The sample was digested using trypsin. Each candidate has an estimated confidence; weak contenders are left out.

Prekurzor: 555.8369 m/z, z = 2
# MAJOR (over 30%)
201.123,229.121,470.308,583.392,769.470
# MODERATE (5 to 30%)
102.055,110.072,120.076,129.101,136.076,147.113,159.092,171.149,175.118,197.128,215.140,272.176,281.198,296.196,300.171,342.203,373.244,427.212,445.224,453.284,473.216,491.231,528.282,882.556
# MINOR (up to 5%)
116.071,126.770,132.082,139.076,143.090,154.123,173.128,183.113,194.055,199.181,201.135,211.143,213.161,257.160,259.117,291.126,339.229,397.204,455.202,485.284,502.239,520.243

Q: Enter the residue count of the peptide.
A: Residue count: 9.

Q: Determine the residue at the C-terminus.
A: R, arginine.

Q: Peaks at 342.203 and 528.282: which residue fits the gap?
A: Here the gap is 186.079, a match for tryptophan (W) with its residue mass of 186.079.

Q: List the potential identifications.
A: DLLWIPVVR
Confidence in the match: 99%

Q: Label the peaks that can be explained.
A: y1 +R 175.118, y4 +PVV 470.308, y5 +I 583.392, y6 +W 769.470, y7 +L 882.556, b2 +DL 229.121, b3 +L 342.203, b4 +W 528.282, y2-NH3 257.160, y4-NH3 453.284, a2 201.123, int. PV 197.128, int. IP 211.143, int. LW-CO 272.176, int. PVV 296.196, int. LW 300.171, imm. W 159.092

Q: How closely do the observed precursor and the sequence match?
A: Compared with the calculated m/z (555.8371), the error amounts to -0.4 ppm.

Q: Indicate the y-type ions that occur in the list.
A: y1, y4, y5, y6 and y7.

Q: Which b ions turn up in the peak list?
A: b2, b3 and b4.

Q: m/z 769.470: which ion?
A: The identity of the m/z 769.470 peak is y6: the last 6 residues (WIPVVR), charge 1+.